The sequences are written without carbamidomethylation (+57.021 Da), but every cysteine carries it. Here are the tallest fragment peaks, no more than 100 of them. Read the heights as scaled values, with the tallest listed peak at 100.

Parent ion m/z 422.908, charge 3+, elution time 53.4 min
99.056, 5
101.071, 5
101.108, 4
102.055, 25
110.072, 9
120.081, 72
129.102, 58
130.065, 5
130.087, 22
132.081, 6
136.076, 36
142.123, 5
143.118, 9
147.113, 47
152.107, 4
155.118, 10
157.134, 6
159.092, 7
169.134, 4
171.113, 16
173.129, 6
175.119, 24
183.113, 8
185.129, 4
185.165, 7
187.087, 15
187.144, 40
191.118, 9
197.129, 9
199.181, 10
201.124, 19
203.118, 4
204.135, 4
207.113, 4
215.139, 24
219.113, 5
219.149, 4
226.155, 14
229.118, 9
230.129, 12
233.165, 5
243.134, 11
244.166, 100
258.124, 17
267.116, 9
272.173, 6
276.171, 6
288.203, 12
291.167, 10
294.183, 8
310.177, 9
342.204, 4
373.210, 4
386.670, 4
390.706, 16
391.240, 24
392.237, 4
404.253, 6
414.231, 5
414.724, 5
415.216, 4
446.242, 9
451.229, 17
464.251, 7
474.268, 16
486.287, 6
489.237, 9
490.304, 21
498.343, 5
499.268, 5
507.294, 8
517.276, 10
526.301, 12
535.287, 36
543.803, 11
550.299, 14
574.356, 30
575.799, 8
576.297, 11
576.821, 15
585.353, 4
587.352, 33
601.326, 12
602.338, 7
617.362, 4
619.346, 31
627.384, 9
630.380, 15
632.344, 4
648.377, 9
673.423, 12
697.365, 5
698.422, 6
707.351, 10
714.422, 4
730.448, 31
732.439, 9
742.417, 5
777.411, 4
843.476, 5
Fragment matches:
y(1) +K	147.11
y(2) +P	244.17
y(4) +VF	490.30
y(5) +E	619.35
y(5)++	310.18
b(2) +KF	276.17
b(4) +ST	464.25
b(5) +A	535.29
b(6) +L	648.38
b(7) +E	777.41
y(1)-H2O	129.10
y(1)-NH3	130.09
y(2)-H2O	226.16
y(6)-H2O	714.42
b(4)-H2O	446.24
b(5)-H2O	517.28
a(1)	101.11
a(5)	507.29
internal LEV	342.20
internal STAL	373.21
internal TALE	415.22
E immonium	102.06
F immonium	120.08
Sequences that fit: {"KFSTALEVFPK": 0.99}
Modifications: none
Monoisotopic mass: 1265.7020 Da
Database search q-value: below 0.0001
Source protein: T-complex protein 1 subunit theta (100116313, A0A7M7J578)
Location: 445-455
Neutral mass: 1265.702 Da
Residues whose order the peaks leave open: K1-F2, S3-T4, V8-F9
Likely also present: LGVGLLSGK (2+), giving b(2) 171.11, y(2) 204.14, y(3) 291.17, y(4) 404.25, y(6) 574.36, y(7) 673.42, y(8) 730.45

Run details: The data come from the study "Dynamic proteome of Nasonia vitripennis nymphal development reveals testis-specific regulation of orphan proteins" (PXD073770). Sample: Nasonia vitripennis. The peptides result from digestion with trypsin. The mass spectrometer used for acquisition was Q Exactive HF.